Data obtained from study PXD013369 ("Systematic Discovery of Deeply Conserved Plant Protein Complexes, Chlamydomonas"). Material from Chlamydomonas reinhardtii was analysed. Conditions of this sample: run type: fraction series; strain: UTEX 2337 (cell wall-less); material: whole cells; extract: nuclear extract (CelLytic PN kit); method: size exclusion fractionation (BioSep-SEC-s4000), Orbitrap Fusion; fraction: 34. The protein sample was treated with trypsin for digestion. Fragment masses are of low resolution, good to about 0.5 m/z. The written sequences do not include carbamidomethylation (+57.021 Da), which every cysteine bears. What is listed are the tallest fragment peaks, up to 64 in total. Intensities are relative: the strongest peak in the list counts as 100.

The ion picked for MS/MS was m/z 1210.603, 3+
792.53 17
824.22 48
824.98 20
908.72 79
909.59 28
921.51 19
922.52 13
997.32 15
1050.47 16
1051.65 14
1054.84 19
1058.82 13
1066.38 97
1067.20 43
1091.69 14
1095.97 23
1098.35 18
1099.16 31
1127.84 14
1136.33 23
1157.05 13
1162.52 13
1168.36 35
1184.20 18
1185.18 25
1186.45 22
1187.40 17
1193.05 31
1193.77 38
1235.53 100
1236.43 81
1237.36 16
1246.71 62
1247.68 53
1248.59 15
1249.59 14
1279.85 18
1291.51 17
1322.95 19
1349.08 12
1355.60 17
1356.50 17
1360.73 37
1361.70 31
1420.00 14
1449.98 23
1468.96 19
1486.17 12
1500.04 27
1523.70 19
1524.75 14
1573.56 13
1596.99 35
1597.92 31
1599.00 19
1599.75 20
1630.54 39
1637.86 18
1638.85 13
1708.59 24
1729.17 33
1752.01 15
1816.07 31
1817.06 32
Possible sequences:
1. KSGVNFTSIRPVYIYGPLNYNPVEEWFFHR, 90%
PTMs: none
Monoisotopic mass: 3628.8256 Da
Cleavages seen: 10 of 29
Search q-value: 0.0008
From protein: 38 kDa ribosome-associated protein (Rap38, Q6Y682)
Location: 205-234
Protein's organism: Chlamydomonas reinhardtii
Annotation: 792.53 (y5), 921.51 (y6), 922.52 (y6 iso1), 997.32 (b18(2+)), 1050.47 (y7), 1168.36 (y29(3+)), 1193.05 (b21(2+)), 1246.71 (y9), 1247.68 (y9 iso1), 1349.08 (y21(2+)), 1355.60 (b24(2+)), 1360.73 (y10), 1361.70 (y10 iso1), 1420.00 (b25(2+)), 1449.98 (b13), 1523.70 (y11), 1524.75 (y11 iso1), 1637.86 (y12), 1638.85 (y12 iso1)